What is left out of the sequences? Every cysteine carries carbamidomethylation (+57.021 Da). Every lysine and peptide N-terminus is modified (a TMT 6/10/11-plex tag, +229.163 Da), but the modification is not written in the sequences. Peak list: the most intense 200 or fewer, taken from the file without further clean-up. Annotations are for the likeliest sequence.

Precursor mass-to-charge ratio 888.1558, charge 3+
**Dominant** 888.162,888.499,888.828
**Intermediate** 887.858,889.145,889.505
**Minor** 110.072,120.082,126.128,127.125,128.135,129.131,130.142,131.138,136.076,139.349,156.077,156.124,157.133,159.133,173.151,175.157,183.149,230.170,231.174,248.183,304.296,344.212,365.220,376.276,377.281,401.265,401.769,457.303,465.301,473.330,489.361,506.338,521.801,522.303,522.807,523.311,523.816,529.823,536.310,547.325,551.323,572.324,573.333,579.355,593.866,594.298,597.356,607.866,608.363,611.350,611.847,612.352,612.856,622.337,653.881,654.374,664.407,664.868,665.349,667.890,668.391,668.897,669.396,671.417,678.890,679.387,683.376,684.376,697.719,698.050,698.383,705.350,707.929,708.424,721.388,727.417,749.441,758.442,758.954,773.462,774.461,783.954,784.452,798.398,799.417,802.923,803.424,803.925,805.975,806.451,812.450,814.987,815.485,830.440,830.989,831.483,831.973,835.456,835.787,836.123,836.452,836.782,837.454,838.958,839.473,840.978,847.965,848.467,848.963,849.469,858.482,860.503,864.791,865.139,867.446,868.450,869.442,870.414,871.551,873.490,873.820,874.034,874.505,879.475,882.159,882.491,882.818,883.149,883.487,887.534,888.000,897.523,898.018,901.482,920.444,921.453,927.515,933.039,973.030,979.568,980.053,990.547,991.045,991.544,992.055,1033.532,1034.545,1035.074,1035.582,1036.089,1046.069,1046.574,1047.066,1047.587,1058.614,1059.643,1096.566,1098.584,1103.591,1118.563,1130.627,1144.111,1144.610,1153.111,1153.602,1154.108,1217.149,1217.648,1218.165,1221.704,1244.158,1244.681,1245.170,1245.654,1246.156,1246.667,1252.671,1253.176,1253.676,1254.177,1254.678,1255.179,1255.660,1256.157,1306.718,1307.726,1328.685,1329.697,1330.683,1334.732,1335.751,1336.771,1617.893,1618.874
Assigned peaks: -
Ranked matches: unassigned

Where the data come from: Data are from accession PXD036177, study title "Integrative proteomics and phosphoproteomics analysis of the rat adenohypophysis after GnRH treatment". Sample organism: Rattus norvegicus. Sample details: material: adenohypophysis; multiplexed conditions: negative control and GnRH (gonadorelin) treated. The peptides come from proteins digested with trypsin. The fragmentation method was HCD, and the measurements were made on Q Exactive HF.